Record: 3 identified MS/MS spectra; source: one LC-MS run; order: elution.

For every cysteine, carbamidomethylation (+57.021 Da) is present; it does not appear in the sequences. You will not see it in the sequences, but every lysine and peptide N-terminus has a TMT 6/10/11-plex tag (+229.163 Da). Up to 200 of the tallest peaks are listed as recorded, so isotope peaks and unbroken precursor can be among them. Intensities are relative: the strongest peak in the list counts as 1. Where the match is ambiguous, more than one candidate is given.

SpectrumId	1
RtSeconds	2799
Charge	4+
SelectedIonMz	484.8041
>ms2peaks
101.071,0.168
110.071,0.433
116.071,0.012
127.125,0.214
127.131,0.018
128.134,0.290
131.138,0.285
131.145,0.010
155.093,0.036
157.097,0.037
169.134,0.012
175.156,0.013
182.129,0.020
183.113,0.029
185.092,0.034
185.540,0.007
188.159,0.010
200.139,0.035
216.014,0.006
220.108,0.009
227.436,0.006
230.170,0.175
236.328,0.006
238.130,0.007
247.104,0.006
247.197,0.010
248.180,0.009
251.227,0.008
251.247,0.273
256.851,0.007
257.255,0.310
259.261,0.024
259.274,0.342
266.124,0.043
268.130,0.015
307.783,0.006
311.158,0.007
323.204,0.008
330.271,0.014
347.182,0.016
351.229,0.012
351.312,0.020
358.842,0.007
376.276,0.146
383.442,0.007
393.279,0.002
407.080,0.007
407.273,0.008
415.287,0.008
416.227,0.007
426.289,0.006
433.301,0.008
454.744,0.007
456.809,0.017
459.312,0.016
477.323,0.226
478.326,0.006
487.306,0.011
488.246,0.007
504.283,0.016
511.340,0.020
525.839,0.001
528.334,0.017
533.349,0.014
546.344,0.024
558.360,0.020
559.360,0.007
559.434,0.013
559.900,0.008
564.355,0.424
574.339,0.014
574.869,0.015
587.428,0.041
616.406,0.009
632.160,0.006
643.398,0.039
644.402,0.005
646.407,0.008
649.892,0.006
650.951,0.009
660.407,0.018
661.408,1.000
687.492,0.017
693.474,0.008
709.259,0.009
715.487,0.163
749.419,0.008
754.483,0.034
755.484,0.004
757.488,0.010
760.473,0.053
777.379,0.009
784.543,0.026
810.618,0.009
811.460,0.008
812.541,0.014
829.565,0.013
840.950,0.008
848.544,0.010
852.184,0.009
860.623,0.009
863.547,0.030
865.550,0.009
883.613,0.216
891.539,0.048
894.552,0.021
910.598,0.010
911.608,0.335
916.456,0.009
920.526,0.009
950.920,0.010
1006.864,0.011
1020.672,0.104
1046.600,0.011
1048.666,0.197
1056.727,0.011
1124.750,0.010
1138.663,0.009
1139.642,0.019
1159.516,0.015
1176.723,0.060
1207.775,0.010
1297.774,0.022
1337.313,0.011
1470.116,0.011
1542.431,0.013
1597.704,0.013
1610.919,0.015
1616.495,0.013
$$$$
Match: KQPVHQVPSTK
Confidence in the match: 99%
Modified residues: only the fixed ones
Species: Mytilus galloprovincialis
Matched peaks: 101.071 imm. Q, 110.071 imm. H, 127.125 reporter ion, 127.131 reporter ion, 128.134 reporter ion, 131.138 reporter ion, 131.145 reporter ion, 157.097 internal-PS-CO, 185.092 internal-PS, 230.170 intact tag, 238.130 internal-HQ-CO, 266.124 internal-HQ, 376.276 y1, 459.312 y2-H2O, 477.323 y2, 478.326 y2 13C, 546.344 y3-H2O, 559.434 a1, 564.355 y3, 587.428 b1, 643.398 y4-H2O, 644.402 y4-H2O 13C, 661.408 y4, 687.492 a2, 715.487 b2, 760.473 y5, 784.543 a3, 812.541 b3, 883.613 a4, 911.608 b4, 1020.672 a5, 1048.666 b5, 1176.723 b6

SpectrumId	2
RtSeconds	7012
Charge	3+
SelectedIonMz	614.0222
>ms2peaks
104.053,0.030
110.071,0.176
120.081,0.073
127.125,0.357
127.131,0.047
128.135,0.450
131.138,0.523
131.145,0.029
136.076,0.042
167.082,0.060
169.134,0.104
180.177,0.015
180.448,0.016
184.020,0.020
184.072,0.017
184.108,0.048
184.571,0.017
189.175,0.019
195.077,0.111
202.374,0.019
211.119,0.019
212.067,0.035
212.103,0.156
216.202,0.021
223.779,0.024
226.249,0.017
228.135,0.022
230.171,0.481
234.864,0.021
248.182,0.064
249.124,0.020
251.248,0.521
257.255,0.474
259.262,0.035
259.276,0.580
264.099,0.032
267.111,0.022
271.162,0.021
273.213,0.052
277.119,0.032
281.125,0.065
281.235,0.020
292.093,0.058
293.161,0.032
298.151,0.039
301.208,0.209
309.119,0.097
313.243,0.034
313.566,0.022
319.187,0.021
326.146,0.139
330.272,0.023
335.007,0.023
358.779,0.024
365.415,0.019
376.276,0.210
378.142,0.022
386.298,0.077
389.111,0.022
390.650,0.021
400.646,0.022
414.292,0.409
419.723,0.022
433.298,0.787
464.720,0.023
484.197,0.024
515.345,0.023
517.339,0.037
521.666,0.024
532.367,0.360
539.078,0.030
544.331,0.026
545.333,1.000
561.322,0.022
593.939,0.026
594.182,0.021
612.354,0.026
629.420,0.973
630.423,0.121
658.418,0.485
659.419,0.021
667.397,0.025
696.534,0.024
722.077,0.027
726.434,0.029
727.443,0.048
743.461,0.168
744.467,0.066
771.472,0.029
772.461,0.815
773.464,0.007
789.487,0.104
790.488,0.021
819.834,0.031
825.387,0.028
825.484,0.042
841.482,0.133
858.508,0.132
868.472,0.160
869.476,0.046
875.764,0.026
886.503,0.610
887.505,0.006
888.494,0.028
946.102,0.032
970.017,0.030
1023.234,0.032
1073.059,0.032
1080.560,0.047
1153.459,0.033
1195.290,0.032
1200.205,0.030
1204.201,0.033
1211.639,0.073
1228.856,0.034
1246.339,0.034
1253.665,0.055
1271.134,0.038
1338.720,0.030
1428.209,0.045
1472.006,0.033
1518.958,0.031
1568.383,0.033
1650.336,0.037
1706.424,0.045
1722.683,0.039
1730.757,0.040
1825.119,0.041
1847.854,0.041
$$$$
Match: AIMINNPNNPVGK
Confidence in the match: 99%
Modified residues: only the fixed ones
Species: Mytilus galloprovincialis
Matched peaks: 104.053 imm. M, 127.125 reporter ion, 127.131 reporter ion, 128.135 reporter ion, 131.138 reporter ion, 131.145 reporter ion, 184.108 internal-NP-CO, 212.103 internal-NP, 228.135 internal-IN, 230.171 intact tag, 273.213 a1, 301.208 b1, 326.146 internal-NNP, 376.276 y1, 386.298 a2, 414.292 b2, 433.298 y2, 515.345 y3-NH3, 517.339 a3, 532.367 y3, 545.333 b3, 629.420 y4, 630.423 a4, 658.418 b4, 659.419 b4 13C, 726.434 y5-NH3, 743.461 y5, 744.467 a5, 772.461 b5, 773.464 b5 13C, 858.508 a6, 886.503 b6, 887.505 b6 13C, 1211.639 b9

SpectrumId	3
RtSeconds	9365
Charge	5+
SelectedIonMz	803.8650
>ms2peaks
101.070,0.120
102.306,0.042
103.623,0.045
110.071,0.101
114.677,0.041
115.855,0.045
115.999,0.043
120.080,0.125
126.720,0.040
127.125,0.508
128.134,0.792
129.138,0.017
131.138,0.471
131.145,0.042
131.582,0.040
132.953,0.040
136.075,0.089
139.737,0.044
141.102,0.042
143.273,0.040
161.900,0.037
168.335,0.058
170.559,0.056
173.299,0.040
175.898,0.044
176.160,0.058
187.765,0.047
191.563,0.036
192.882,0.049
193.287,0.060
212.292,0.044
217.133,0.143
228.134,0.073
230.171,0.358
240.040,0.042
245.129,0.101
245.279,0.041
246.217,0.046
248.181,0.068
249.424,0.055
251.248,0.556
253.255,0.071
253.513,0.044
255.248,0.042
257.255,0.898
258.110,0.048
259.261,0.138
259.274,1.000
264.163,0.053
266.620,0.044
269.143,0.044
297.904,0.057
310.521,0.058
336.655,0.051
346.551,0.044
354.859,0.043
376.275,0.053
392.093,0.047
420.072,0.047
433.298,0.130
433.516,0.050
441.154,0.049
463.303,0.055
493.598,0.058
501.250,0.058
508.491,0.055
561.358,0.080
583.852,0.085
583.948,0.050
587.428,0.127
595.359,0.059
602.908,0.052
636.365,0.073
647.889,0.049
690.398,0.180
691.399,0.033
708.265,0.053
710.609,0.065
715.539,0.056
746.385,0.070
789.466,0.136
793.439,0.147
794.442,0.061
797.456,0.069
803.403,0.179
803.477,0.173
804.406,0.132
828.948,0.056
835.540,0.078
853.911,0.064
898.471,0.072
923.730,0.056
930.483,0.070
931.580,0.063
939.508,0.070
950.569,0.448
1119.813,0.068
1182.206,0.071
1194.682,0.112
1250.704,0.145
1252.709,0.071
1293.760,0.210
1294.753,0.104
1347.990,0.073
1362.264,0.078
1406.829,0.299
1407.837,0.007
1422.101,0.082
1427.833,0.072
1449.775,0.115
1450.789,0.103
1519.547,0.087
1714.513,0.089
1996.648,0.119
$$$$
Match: KFTDPFVQQELTDFPKPYKVEQGK
Confidence in the match: 90%
Modified residues: only the fixed ones
Matched peaks: 101.070 imm. Q, 120.080 imm. F, 127.125 reporter ion, 128.134 reporter ion, 129.138 reporter ion, 131.138 reporter ion, 131.145 reporter ion, 136.075 imm. Y, 230.171 intact tag, 376.275 y1, 433.298 y2, 561.358 y3, 587.428 b1, 690.398 y4, 691.399 y4 13C, 789.466 y5, 835.540 b3, 950.569 b4, 1194.682 b6, 1293.760 b7, 1294.753 b7 13C, 1406.829 y8, 1407.837 y8 13C

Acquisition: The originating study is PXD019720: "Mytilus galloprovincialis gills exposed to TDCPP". Taxonomy: Mytilus galloprovincialis. Experimental condition: run type: fraction series; material: gills; mixed conditions: control, solvent control (acetone) and TDCPP 10 µg/L at 7 and 28 days; extract: high pH reversed-phase peptide fraction; fraction: fraction 7. The proteins were cleaved with trypsin. Spectra from LTQ Orbitrap Elite.